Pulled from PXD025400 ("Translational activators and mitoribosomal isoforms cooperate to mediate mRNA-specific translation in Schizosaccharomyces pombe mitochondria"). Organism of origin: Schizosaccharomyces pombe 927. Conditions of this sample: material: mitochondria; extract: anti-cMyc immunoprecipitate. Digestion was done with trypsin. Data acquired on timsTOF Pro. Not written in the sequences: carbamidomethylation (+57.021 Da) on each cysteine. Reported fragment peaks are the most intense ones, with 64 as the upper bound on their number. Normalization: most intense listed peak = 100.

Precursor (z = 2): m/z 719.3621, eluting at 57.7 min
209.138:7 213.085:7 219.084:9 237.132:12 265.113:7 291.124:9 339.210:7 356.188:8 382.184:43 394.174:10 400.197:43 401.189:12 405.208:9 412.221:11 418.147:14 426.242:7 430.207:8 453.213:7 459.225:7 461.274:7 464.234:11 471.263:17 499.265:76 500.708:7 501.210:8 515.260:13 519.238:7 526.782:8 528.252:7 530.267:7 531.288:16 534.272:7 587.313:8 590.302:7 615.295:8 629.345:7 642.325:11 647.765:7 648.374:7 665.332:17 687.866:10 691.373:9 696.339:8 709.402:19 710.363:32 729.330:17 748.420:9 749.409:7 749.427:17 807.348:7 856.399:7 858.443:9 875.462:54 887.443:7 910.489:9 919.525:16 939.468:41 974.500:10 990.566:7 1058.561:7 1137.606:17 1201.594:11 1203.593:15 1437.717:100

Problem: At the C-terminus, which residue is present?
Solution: That is lysine (K).

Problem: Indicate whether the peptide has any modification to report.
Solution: Yes. To report: oxidation on M10.

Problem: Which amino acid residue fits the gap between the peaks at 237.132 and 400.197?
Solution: The difference is 163.065, which corresponds to tyrosine (Y), residue mass 163.063.

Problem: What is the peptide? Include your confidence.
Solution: HVYVPLNSFM[Oxidation]SK
Match probability: 0.99

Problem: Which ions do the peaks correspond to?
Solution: 528.252 is y4; 729.330 is y6; 939.468 is y8; 1201.594 is y10; 237.132 is b2; 400.197 is b3; 499.265 is b4; 709.402 is b6; 412.221 is b7^2+; 910.489 is b8; 875.462 is y8-64; 642.325 is y11-17^2+; 382.184 is b3-18; 209.138 is a2; 710.363 is parent-18^2+; 1437.717 is parent

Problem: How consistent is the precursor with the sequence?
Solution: Using the theoretical m/z of 719.3634, one obtains an error of -1.8 ppm.

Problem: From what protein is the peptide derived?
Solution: Probable sterol O-acyltransferase 2 (are2, Q9UU82), residues 383 to 394.